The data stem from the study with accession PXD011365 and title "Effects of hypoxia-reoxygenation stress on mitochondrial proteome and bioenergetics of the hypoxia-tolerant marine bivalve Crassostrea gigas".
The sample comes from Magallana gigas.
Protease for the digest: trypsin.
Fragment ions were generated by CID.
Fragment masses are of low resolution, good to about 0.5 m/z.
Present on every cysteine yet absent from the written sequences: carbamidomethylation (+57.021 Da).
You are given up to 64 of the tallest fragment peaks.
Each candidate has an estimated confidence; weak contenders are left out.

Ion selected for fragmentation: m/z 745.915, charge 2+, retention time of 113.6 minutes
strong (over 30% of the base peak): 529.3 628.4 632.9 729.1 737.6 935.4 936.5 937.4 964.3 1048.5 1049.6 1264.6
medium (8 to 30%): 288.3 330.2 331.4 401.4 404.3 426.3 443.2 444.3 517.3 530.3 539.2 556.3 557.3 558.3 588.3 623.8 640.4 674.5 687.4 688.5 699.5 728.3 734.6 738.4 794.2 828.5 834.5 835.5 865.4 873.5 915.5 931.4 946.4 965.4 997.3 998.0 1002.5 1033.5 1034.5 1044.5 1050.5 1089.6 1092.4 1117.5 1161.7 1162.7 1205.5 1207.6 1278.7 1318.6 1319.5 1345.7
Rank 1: SGGQIITFDQLALK
Estimated probability: 99%
Formula: C67H111N17O21 | Intensity explained: 15% | Backbone bonds with an ion: 5 of 13 | Neutral mass: 1489.815 Da | Order not fixed by the main ion series: S1-Q4, D9-K14
Identified fragments: 330.2 -> b4 | 426.3 -> y4-H2O or b5-NH3 | 443.2 -> b5 | 539.2 -> b6-NH3 | 556.3 -> b6 | 687.4 -> y6 | 834.5 -> y7 | 935.4 -> y8 | 1048.5 -> y9 | 1161.7 -> y10